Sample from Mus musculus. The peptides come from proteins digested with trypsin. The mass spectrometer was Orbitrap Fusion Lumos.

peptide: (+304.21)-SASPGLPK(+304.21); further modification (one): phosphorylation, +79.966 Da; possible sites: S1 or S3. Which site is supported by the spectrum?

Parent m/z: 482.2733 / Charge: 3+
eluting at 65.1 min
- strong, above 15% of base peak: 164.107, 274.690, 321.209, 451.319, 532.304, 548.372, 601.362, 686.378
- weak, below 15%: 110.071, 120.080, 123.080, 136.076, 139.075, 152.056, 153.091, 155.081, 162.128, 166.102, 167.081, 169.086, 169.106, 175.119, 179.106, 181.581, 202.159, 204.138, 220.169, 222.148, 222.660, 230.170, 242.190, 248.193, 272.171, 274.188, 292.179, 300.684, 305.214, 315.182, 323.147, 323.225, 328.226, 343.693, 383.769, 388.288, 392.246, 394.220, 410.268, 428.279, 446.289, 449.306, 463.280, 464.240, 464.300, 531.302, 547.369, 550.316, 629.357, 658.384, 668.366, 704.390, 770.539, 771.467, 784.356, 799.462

b1 at 392.246 and b2 at 463.280 can be matched with the modification on S3, but not with it on S1. The location is S3: (+304.21)-SAS(+79.97)PGLPK(+304.21).

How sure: 0.99
Peak identities: 548.372: y2, 451.319: y1, 532.304: b3-H3PO4, 274.690: y2++, 686.378: b5-H3PO4, 305.214: intact tag, 392.246: b1, 784.356: b5, 463.280: b2, 799.462: b6-H3PO4, 629.357: b4-H3PO4